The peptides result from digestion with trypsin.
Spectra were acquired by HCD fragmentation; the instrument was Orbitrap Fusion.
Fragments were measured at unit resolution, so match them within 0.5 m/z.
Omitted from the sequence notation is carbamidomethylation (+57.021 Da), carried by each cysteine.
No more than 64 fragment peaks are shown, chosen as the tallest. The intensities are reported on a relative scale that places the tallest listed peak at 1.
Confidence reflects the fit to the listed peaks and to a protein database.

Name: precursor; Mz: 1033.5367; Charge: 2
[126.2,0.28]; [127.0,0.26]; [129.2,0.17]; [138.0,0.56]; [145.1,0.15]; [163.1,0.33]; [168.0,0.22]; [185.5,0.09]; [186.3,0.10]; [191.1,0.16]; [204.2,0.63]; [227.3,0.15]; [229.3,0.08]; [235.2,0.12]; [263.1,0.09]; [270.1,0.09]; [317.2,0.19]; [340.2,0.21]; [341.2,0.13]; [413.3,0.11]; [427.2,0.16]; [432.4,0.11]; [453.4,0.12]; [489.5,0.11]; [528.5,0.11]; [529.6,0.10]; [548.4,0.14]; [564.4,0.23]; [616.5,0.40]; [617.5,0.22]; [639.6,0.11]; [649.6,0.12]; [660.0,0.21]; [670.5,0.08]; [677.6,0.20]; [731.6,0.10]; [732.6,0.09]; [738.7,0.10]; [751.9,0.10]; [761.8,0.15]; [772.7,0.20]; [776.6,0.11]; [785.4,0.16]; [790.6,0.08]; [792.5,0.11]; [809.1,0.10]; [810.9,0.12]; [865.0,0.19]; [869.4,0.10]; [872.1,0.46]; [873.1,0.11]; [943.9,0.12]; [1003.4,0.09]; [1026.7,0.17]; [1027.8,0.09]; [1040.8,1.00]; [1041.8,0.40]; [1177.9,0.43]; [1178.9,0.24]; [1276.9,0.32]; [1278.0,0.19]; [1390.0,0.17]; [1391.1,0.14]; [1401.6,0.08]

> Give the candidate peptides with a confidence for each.
SYSPELIVHPVLDSPDAAR, 0.99

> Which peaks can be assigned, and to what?
y3 = 317.2; y4 = 432.4; y6 = 616.5; y7 = 731.6; y9 = 943.9; y10 = 1040.8; y11 = 1177.9; y12 = 1276.9; y13 = 1390.0; b5 = 564.4; b6 = 677.6; b7 = 790.6; b9 = 1026.7; y2-NH3 = 229.3; b7-H2O = 772.7; a6 = 649.6; b9 isotope = 1027.8; y10 isotope = 1041.8; y11 isotope = 1178.9; y12 isotope = 1278.0; y13 isotope = 1391.1

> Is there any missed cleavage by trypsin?
Missed sites: 0.

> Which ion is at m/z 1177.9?
It is y11 at m/z 1177.9: the last 11 residues (HPVLDSPDAAR), charge 1+.

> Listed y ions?
y3, y4, y6, y7, y9, y10, y11, y12 and y13.

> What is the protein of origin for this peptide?
ATP-dependent (S)-NAD(P)H-hydrate dehydratase (NAXD, A0A5G2QRH4), residues 100 to 118 (shared; other genes: 1).